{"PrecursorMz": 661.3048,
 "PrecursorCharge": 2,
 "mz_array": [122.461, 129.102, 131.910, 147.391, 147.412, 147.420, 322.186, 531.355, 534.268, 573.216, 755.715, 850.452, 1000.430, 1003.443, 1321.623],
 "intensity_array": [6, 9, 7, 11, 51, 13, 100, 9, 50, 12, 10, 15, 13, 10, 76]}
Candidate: (-17.03)-QASSDTSKPDFR (confidence 0.90)
Calculated monoisotopic mass: 1320.5946 Da; Precursor error: +0.3 ppm; Intensity explained: 49%; Bonds covered: 4 of 11; Protein: Uncharacterized protein LOC113507486 isoform X1 (LOC113507486, A0A7E5WZ37); Stretches of unproven order: Q1-D5, S7-K8, P9-D10, F11-R12
Peak annotations: y2+ = 322.186, y4+ = 534.268, y7+ = 850.452, b6+ = 573.216, b10+ = 1000.430

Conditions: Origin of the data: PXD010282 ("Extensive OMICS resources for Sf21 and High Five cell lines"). Species listed for the study: Spodoptera frugiperda and Trichoplusia ni. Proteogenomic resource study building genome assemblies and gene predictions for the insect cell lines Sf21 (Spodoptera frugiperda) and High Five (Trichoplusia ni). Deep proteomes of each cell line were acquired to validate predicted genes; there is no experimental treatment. Experimental condition: strain: High Five; material: cells; extract: tryptic peptides, high pH reversed-phase prefractionated; method: MaxQuant Andromeda peak list, HCD FTMS. Enzyme used for proteolysis: trypsin. The software merged each recognised isotope cluster into one peak at charge 1.